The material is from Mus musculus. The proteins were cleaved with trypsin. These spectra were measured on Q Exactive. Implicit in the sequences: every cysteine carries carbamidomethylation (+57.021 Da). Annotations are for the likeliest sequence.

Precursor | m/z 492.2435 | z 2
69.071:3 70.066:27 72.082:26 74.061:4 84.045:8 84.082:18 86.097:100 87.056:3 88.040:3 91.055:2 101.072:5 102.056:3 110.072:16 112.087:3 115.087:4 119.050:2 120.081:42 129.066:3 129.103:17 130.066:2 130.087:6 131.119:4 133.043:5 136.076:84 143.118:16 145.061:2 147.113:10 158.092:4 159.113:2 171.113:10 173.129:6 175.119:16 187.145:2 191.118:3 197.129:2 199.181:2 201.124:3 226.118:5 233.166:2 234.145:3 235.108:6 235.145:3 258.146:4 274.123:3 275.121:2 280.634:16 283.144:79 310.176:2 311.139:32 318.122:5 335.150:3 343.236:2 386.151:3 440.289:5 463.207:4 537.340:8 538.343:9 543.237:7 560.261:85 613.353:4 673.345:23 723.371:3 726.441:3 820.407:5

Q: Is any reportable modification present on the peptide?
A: The answer is no.

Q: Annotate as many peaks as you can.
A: {"y1+": 175.119, "y2+": 335.150, "y3+": 463.207, "y4+": 560.261, "y4++": 280.634, "y5+": 673.345, "y6+": 820.407, "b2+": 311.139, "y1-NH3+": 158.092, "y2-NH3+": 318.122, "y4-NH3+": 543.237, "a2+": 283.144, "int PQ": 226.118, "int PQC": 386.151, "immonium P": 70.066, "immonium Q-NH3": 84.045, "immonium L/I": 86.097, "immonium Q": 101.072, "immonium R-NH3": 112.087, "immonium F": 120.081, "immonium C(cam)": 133.043, "immonium Y": 136.076}

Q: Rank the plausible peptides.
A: YFIPQCR
Estimated probability: 0.99

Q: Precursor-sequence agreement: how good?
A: Expected m/z 492.2420; deviation +3.0 ppm.

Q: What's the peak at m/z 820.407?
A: What appears at m/z 820.407 is y6+, namely the last 6 residues (FIPQCR), charge 1+.